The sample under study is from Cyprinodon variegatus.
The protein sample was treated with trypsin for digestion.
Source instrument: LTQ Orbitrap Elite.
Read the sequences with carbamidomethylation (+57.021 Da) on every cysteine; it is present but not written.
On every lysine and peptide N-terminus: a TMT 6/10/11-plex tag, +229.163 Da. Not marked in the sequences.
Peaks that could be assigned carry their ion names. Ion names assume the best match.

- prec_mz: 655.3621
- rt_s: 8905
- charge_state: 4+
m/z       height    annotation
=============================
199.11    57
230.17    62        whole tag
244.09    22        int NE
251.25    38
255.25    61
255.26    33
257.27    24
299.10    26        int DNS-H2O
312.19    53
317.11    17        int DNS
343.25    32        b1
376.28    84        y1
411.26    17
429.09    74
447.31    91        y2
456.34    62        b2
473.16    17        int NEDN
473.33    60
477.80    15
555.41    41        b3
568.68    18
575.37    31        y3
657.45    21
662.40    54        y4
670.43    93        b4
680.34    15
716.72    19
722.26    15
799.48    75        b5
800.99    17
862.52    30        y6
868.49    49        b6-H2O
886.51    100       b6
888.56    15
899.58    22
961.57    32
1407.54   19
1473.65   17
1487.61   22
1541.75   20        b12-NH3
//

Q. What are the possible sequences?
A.
- LIVDESINEDNSVVSLSQAK [secure, 99%]

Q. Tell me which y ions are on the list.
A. y1, y2, y3, y4 and y6.

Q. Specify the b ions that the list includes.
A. b1, b2, b3, b4, b5 and b6.

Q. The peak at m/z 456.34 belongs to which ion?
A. m/z 456.34 is due to b2, that is, the first 2 residues (LI), charge 1+.